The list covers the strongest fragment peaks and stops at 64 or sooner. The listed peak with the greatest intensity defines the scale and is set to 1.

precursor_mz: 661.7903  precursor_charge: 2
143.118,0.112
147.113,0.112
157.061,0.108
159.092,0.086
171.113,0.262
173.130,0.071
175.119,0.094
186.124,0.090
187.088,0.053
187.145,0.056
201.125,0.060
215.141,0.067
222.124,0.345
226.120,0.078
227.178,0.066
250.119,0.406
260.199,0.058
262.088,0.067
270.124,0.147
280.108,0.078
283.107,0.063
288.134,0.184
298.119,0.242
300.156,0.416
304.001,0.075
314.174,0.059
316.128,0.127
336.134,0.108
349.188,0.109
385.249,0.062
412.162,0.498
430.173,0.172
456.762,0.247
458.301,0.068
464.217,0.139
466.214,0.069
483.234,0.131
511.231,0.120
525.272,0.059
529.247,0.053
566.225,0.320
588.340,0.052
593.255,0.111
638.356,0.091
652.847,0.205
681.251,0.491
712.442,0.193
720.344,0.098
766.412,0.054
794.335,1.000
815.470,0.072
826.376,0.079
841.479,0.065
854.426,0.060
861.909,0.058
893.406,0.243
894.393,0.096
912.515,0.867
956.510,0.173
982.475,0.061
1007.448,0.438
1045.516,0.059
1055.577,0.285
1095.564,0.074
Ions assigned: -
ID: no confident match
Measured neutral mass: 1321.566 Da

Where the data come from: Species sampled: Bos taurus. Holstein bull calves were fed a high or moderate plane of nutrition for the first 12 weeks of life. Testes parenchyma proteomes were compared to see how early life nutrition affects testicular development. Recorded for this sample: material: testes parenchyma. The peptides result from digestion with trypsin. Setup: Q Exactive, HCD.